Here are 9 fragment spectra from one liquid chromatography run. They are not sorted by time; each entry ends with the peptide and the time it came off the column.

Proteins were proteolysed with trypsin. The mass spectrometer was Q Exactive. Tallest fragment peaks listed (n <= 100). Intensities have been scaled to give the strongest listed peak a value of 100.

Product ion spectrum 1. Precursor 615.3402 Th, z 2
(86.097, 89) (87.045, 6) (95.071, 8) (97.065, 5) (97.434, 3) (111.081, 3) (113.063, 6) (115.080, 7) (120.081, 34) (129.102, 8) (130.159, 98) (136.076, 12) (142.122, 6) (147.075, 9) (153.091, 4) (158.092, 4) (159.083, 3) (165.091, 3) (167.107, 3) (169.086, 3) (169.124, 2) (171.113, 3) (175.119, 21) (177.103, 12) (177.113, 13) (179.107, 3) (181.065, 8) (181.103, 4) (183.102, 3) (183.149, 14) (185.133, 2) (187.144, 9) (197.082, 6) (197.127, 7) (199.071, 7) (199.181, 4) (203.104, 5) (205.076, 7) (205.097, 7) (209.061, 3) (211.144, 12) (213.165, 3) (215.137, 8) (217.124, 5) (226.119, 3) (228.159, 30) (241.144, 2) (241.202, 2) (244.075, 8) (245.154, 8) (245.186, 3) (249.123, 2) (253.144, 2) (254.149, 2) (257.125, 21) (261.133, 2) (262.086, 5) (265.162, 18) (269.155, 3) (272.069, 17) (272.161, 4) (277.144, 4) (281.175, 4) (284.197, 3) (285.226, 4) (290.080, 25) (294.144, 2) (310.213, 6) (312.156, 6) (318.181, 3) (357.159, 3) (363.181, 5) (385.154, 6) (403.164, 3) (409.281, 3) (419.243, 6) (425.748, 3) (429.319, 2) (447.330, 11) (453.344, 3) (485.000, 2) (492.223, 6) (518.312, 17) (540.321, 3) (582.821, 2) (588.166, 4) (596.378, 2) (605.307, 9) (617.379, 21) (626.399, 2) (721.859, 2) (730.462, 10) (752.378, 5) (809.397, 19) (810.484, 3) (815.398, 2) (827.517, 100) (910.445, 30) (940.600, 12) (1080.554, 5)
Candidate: EC(cam)LPLVVMLR
Probability correct: 99%
What each peak is: 175.12 is y1; 419.24 is y3; 518.31 is y4; 617.38 is y5; 730.46 is y6; 827.52 is y7; 940.60 is y8; 290.08 is b2; 403.16 is b3; 158.09 is y1-NH3; 810.48 is y7-NH3; 272.07 is b2-H2O; 385.15 is b3-H2O; 262.09 is a2; 310.21 is internal PLV; 409.28 is internal PLVV; 540.32 is internal PLVVM; 86.10 is immonium L/I
Retention time: 44.3 min

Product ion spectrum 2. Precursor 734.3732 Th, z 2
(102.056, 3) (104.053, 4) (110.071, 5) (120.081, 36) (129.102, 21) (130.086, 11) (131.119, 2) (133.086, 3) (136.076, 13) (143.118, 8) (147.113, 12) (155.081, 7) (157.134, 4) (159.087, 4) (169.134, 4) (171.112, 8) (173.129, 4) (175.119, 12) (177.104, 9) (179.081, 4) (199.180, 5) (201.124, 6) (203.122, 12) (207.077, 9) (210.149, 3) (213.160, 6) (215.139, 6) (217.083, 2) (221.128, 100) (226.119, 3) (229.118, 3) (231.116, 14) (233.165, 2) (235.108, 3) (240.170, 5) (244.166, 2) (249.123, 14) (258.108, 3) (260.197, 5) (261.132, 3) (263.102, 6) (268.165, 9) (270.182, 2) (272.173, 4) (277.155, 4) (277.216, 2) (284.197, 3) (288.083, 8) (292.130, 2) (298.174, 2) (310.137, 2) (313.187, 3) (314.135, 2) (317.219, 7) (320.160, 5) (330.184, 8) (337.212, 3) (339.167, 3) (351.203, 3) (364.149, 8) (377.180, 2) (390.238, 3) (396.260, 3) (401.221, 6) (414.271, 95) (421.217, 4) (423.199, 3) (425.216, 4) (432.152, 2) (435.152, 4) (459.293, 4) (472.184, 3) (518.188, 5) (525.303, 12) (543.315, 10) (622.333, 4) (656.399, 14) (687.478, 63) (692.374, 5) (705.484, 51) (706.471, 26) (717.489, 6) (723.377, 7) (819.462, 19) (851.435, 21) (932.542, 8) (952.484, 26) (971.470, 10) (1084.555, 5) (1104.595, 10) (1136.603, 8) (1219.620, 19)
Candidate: TFDGDLYLEPGIK
Probability correct: 99%
What each peak is: 147.11 is y1; 260.20 is y2; 317.22 is y3; 414.27 is y4; 543.32 is y5; 656.40 is y6; 819.46 is y7; 932.54 is y8; 1104.60 is y10; 1219.62 is y11; 249.12 is b2; 364.15 is b3; 129.10 is y1-H2O; 130.09 is y1-NH3; 396.26 is y4-H2O; 525.30 is y5-H2O; 231.12 is b2-H2O; 518.19 is b5-H2O; 221.13 is a2; 143.12 is internal GI-CO; 155.08 is internal PG; 171.11 is internal GI; 201.12 is internal DL-CO; 229.12 is internal DL; 235.11 is internal FD-CO; 263.10 is internal FD; 268.17 is internal PGI; 277.16 is internal LY; 288.08 is internal DGD; 390.24 is internal LYL; 435.15 is internal FDGD; 102.06 is immonium E; 120.08 is immonium F; 136.08 is immonium Y
Retention time: 40.3 min

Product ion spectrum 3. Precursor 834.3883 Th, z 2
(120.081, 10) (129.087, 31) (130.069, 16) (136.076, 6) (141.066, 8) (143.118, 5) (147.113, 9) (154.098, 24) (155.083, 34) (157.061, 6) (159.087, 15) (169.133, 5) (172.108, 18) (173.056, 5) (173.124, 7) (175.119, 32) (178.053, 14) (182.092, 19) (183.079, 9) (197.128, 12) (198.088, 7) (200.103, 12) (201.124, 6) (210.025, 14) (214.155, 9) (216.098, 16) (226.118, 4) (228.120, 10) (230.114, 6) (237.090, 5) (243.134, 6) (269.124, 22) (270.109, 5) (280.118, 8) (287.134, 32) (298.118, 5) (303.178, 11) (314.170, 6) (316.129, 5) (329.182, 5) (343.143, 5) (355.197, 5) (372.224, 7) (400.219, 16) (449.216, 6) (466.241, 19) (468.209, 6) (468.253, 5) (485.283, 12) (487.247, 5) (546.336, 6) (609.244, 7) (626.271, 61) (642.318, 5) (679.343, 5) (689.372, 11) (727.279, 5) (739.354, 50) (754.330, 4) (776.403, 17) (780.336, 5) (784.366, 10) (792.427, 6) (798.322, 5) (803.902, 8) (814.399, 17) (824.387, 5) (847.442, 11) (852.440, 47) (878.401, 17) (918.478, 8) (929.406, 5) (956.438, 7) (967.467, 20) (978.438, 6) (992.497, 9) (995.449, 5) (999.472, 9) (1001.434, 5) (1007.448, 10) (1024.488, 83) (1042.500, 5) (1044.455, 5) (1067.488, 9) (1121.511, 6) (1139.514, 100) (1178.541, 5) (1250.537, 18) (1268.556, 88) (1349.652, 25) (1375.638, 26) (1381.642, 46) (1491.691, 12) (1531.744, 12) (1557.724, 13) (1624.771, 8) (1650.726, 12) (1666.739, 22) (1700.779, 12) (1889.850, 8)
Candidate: ASQLEDGDIIC(cam)YQR
Probability correct: 99%
What each peak is: 175.12 is y1; 303.18 is y2; 466.24 is y3; 626.27 is y4; 739.35 is y5; 852.44 is y6; 967.47 is y7; 1024.49 is y8; 1139.51 is y9; 1268.56 is y10; 1381.64 is y11; 287.13 is b3; 400.22 is b4; 1042.50 is b10; 449.22 is y3-NH3; 609.24 is y4-NH3; 1121.51 is y9-H2O; 1250.54 is y10-H2O; 1491.69 is y12-H2O; 141.07 is b2-H2O; 269.12 is b3-H2O; 270.11 is b3-NH3; 798.32 is b8-H2O; 372.22 is a4; 173.06 is internal DG; 198.09 is internal SQ-H2O; 216.10 is internal SQ; 243.13 is internal LE; 329.18 is internal SQL; 136.08 is immonium Y
Retention time: 35.4 min

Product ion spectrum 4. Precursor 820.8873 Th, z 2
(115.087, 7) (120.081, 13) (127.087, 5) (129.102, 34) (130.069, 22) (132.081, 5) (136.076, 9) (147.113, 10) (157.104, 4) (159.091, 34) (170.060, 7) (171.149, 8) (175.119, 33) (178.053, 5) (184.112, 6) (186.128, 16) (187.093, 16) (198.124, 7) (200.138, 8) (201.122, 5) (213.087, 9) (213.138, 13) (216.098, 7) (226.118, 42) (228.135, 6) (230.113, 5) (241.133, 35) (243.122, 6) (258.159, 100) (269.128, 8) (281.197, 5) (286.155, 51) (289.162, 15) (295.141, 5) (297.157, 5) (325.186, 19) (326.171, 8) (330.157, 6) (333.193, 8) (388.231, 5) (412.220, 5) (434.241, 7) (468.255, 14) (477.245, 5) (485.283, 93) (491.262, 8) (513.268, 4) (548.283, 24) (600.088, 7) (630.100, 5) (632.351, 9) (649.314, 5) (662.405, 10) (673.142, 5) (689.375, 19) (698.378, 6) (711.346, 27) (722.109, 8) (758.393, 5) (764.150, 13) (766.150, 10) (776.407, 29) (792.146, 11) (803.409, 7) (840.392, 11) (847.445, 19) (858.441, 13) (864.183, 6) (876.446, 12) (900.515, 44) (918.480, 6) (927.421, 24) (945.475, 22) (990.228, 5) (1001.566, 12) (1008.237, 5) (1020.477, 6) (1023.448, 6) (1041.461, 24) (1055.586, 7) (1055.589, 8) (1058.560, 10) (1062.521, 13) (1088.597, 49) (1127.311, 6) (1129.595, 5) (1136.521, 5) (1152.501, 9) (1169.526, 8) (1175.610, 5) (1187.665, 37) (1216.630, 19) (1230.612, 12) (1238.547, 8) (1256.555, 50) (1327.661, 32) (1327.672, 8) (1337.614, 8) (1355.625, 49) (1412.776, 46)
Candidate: WVVSQNSEYGGTWK
Probability correct: 99%
What each peak is: 147.11 is y1; 333.19 is y2; 434.24 is y3; 491.26 is y4; 548.28 is y5; 711.35 is y6; 840.39 is y7; 927.42 is y8; 1041.46 is y9; 1169.53 is y10; 1256.56 is y11; 1355.63 is y12; 286.16 is b2; 129.10 is y1-H2O; 1023.45 is y9-H2O; 1152.50 is y10-NH3; 1238.55 is y11-H2O; 1337.61 is y12-H2O; 258.16 is a2; 216.10 is internal GGT; 136.08 is immonium Y; 159.09 is immonium W
Retention time: 36.5 min

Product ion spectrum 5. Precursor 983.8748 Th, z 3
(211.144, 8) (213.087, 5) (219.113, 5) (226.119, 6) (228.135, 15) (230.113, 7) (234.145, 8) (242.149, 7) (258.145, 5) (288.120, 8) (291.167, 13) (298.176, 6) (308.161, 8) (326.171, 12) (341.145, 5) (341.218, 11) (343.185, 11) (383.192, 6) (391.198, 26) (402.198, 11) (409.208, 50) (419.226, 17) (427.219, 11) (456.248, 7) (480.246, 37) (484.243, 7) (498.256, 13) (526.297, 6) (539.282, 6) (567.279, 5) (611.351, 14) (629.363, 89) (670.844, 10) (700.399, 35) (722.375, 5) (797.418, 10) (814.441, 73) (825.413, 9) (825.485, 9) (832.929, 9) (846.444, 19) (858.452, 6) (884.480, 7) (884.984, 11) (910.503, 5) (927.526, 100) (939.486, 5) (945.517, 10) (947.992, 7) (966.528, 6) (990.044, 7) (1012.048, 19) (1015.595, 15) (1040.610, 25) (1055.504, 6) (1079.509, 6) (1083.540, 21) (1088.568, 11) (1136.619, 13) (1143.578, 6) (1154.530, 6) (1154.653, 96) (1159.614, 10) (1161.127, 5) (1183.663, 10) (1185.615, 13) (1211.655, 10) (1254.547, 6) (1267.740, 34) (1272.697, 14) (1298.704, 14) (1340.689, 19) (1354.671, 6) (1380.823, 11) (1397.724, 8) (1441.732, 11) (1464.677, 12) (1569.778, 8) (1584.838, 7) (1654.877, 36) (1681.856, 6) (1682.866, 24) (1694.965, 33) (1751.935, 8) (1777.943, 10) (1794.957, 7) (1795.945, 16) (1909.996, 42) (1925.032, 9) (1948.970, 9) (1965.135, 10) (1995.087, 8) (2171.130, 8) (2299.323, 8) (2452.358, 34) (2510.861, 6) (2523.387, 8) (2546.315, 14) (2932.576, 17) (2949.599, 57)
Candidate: (pyro)-QITTASDNLRKETQLINIINAPLQGSK
Probability correct: 99%
What each peak is: 234.15 is y2; 291.17 is y3; 419.23 is y4; 629.36 is y6; 700.40 is y7; 814.44 is y8; 927.53 is y9; 1040.61 is y10; 1154.65 is y11; 1267.74 is y12; 1380.82 is y13; 2452.36 is y22; 2523.39 is y23; 326.17 is b3; 427.22 is b4; 498.26 is b5; 1083.54 is b10; 1340.69 is b12; 670.84 is b12++; 1441.73 is b13; 1569.78 is b14; 1682.87 is b15; 1795.95 is b16; 1910.00 is b17; 1012.05 is b18++; 1161.13 is b21++; 402.20 is y4-NH3; 258.15 is y5-NH3++; 611.35 is y6-H2O; 797.42 is y8-NH3; 910.50 is y9-NH3; 308.16 is b3-H2O; 409.21 is b4-H2O; 480.25 is b5-H2O; 567.28 is b6-H2O; 832.93 is b15-H2O++; 1777.94 is b16-H2O; 298.18 is a3; 1654.88 is a15; 2949.60 is p; 211.14 is internal PL; 228.14 is internal NL; 230.11 is internal TQ; 242.15 is internal QL; 341.22 is internal LIN
Retention time: 44.1 min

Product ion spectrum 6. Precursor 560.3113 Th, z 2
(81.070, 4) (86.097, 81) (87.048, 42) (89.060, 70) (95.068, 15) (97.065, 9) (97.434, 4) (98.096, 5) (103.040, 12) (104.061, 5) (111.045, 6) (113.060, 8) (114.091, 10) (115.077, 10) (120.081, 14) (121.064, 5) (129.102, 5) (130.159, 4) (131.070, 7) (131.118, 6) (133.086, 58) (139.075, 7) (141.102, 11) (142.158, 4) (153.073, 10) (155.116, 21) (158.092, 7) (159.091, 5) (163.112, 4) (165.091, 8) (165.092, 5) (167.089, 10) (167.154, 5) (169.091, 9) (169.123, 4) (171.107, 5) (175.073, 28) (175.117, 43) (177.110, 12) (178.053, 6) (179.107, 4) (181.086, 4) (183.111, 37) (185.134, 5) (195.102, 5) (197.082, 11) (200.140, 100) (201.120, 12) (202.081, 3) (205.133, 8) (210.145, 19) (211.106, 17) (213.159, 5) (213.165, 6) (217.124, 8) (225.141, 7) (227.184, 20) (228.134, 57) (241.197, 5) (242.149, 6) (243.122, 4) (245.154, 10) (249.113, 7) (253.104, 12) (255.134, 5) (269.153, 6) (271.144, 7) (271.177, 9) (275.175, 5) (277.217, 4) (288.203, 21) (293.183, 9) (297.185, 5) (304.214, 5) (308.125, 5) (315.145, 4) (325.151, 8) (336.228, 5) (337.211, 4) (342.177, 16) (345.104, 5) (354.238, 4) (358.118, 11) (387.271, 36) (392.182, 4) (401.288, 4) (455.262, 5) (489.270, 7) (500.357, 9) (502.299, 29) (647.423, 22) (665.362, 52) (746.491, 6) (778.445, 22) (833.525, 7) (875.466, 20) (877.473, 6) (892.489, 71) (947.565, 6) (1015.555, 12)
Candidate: NLNLYDVLR
Probability correct: 99%
What each peak is: 175.12 is y1; 288.20 is y2; 387.27 is y3; 502.30 is y4; 665.36 is y5; 778.45 is y6; 892.49 is y7; 228.13 is b2; 342.18 is b3; 455.26 is b4; 158.09 is y1-NH3; 271.18 is y2-NH3; 875.47 is y7-NH3; 211.11 is b2-NH3; 325.15 is b3-NH3; 200.14 is a2; 213.16 is internal VL; 392.18 is internal LYD; 86.10 is immonium L/I
Retention time: 42.5 min

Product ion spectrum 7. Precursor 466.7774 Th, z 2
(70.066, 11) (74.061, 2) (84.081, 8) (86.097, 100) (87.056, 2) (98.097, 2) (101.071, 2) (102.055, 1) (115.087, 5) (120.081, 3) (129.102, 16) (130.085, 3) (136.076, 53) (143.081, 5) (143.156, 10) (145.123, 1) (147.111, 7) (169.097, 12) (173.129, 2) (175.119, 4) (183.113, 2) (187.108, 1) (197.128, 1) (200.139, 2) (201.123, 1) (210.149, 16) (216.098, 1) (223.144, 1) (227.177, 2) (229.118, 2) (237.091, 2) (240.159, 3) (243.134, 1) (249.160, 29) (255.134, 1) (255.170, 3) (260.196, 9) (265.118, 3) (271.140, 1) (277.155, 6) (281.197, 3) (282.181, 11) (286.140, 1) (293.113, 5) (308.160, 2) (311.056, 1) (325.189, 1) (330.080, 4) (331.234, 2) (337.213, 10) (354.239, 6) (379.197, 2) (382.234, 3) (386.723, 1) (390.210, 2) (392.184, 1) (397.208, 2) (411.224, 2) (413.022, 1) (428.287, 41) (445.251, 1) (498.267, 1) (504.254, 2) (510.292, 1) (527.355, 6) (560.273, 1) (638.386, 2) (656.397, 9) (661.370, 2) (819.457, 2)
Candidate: IYEVPALK
Probability correct: 99%
What each peak is: 147.11 is y1; 260.20 is y2; 331.23 is y3; 428.29 is y4; 527.36 is y5; 656.40 is y6; 819.46 is y7; 277.16 is b2; 129.10 is y1-H2O; 130.09 is y1-NH3; 638.39 is y6-H2O; 249.16 is a2; 169.10 is internal PA; 197.13 is internal VP; 201.12 is internal EV-CO; 229.12 is internal EV; 265.12 is internal YE-CO; 282.18 is internal PAL; 293.11 is internal YE; 392.18 is internal YEV; 397.21 is internal EVPA; 70.07 is immonium P; 84.08 is immonium K-NH3; 86.10 is immonium L/I; 102.06 is immonium E; 136.08 is immonium Y
Retention time: 35.6 min

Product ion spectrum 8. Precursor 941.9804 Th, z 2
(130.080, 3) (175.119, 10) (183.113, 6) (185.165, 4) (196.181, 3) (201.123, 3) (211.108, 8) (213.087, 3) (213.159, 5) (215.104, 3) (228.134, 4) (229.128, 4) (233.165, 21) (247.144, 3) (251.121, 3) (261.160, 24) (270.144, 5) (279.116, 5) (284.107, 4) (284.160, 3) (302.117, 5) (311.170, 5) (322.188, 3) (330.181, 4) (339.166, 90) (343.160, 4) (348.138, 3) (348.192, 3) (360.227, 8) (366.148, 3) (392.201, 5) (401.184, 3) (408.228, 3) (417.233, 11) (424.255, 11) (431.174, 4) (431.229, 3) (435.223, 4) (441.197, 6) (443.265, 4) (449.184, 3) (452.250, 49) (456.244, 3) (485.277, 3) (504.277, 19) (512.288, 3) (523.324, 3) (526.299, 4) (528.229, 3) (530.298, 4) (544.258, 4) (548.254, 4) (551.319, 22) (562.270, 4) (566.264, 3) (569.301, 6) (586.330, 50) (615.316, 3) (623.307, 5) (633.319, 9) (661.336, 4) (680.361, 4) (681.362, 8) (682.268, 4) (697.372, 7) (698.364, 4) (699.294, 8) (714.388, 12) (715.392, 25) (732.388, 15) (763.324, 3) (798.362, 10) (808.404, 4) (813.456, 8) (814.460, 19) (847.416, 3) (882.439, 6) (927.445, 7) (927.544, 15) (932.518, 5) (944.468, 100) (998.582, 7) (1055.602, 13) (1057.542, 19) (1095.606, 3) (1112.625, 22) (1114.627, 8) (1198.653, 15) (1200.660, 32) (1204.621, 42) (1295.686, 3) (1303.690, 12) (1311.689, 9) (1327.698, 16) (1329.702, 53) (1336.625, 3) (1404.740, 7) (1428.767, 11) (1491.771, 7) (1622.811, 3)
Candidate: IFMSTVFIPDVESGNVK
Probability correct: 99%
What each peak is: 360.23 is y3; 504.28 is y5; 633.32 is y6; 732.39 is y7; 847.42 is y8; 944.47 is y9; 1204.62 is y11; 1303.69 is y12; 1404.74 is y13; 1491.77 is y14; 1622.81 is y15; 261.16 is b2; 392.20 is b3; 615.32 is y6-H2O; 927.45 is y9-NH3; 562.27 is b5-H2O; 661.34 is b6-H2O; 808.40 is b7-H2O; 233.17 is a2; 330.18 is internal TVF-H2O; 348.14 is internal FMS-H2O; 348.19 is internal TVF; 366.15 is internal FMS; 431.17 is internal DVES; 435.22 is internal STVF; 441.20 is internal PDVE; 528.23 is internal PDVES
Retention time: 43.6 min

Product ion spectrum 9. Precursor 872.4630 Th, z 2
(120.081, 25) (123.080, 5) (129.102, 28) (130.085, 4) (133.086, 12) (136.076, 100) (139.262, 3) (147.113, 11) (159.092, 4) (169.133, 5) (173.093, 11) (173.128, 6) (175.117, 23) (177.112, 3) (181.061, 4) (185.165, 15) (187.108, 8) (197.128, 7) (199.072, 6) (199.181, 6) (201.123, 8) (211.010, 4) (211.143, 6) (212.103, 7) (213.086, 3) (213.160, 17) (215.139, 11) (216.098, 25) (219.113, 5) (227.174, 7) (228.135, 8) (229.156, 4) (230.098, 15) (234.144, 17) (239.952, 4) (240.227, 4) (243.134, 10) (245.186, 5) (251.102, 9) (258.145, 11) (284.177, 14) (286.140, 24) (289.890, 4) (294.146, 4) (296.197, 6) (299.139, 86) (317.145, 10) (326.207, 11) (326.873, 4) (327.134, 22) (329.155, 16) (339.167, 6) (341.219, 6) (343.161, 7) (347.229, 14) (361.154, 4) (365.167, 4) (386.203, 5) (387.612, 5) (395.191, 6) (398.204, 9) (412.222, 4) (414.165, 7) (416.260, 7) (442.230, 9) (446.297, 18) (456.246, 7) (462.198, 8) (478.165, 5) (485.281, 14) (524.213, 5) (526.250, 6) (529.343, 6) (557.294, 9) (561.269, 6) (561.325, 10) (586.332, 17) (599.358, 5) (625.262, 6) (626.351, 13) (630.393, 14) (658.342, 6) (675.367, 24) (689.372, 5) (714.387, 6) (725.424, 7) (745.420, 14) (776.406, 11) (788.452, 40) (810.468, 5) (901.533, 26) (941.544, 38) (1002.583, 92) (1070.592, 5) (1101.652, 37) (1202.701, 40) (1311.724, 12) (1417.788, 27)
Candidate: YYSQTVTLLNDVLSK
Probability correct: 99%
What each peak is: 147.11 is y1; 234.14 is y2; 347.23 is y3; 446.30 is y4; 561.33 is y5; 675.37 is y6; 788.45 is y7; 901.53 is y8; 1002.58 is y9; 1101.65 is y10; 1202.70 is y11; 1417.79 is y13; 327.13 is b2; 414.17 is b3; 129.10 is y1-H2O; 130.09 is y1-NH3; 658.34 is y6-NH3; 524.21 is b4-H2O; 625.26 is b5-H2O; 299.14 is a2; 173.13 is internal TV-CO; 185.17 is internal VL-CO; 197.13 is internal TL-H2O; 199.18 is internal LL-CO; 201.12 is internal TV; 213.16 is internal VL; 215.14 is internal TL; 216.10 is internal SQ; 227.17 is internal LL; 228.14 is internal LN; 251.10 is internal YS; 317.15 is internal SQT; 341.22 is internal LLN; 343.16 is internal LND; 442.23 is internal LNDV; 456.25 is internal LLND; 136.08 is immonium Y
Retention time: 44.0 min